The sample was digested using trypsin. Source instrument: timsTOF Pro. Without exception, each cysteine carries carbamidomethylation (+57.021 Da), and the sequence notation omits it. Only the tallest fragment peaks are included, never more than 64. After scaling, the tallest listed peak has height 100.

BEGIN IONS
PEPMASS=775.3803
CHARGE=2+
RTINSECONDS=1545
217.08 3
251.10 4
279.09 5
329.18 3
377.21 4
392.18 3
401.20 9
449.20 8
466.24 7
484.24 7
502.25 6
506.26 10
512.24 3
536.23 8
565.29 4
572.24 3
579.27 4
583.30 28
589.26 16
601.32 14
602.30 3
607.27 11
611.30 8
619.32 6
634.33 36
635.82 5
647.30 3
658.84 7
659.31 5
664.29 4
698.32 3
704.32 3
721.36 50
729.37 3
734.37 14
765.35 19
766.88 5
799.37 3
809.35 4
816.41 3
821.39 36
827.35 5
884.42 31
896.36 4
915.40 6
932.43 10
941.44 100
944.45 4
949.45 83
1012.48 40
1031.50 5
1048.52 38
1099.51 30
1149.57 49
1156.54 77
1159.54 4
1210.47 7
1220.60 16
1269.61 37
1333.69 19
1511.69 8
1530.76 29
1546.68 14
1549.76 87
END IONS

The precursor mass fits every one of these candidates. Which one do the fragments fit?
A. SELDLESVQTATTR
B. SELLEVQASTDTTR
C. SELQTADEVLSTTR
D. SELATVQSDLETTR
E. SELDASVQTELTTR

D. Matches (b and y ions) = 4 for A, 4 for B, 4 for C, 15 for D and 4 for E.

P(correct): 99%
Peaks accounted for: b(2) = 217.08, TVQ internal = 329.18, y(3) = 377.21, b(4) = 401.20, b(5)-H2O = 484.24, b(5) = 502.25, y(4) = 506.26, b(6)-H2O = 583.30, b(6) = 601.32, y(5)-NH3 = 602.30, y(12)-NH3^2+ = 658.84, b(7) = 729.37, y(6) = 734.37, prec-NH3^2+ = 766.88, b(8)-NH3 = 799.37, b(8) = 816.41, y(7) = 821.39, y(8)-NH3 = 932.43, y(8) = 949.45, y(9)-NH3 = 1031.50, y(9) = 1048.52, y(10) = 1149.57, b(11)-NH3 = 1156.54, y(11) = 1220.60, y(12) = 1333.69, prec = 1549.76